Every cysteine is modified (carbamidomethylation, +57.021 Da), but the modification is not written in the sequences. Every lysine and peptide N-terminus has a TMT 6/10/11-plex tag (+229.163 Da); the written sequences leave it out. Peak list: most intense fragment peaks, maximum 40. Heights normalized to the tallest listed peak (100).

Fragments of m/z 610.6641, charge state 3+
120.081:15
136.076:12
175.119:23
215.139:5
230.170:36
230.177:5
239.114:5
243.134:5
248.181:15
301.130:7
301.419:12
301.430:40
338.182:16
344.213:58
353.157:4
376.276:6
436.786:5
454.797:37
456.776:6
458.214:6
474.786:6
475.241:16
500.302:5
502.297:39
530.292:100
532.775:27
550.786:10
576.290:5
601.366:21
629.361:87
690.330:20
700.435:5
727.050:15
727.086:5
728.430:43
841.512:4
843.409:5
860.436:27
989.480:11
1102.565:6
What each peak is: y1+ = 175.119; y2+ = 338.182; y3+ = 475.241; y4+ = 576.290; y5+ = 690.330; y7+ = 860.436; y8+ = 989.480; y9+ = 1102.565; b1+ = 344.213; b2+ = 530.292; b3+ = 629.361; b4+ = 728.430; b5+ = 841.512; y3-NH3+ = 458.214; y7-NH3+ = 843.409; a2+ = 502.297; a3+ = 601.366; a4+ = 700.435; int. LE-CO = 215.139; int. TH = 239.114; int. LE = 243.134; int. HY = 301.130; int. NTH = 353.157; immonium Y = 136.076; cleaved tag = 230.170
Peptide: NWVVLEGLNTHYR [0.90]
PTMs: only the fixed ones; Monoisotopic mass: 1828.9787 Da; Explained intensity: 73%; Backbone bonds with an ion: 11 of 12; Observed mass: 1828.970 Da; Order not shown by the fragments: G7-L8

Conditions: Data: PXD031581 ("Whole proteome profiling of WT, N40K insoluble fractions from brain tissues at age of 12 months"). Origin (species): Mus musculus. The sample: run type: fraction series; material: hippocampus; time: 12 months of age; extract: RIPA-insoluble fraction (8 M urea, 2% SDS); tmt mix: wild type and N40K transgenic; fraction: 25. The proteins underwent trypsin digestion. The instrument was Q Exactive HF, and the fragmentation method was HCD.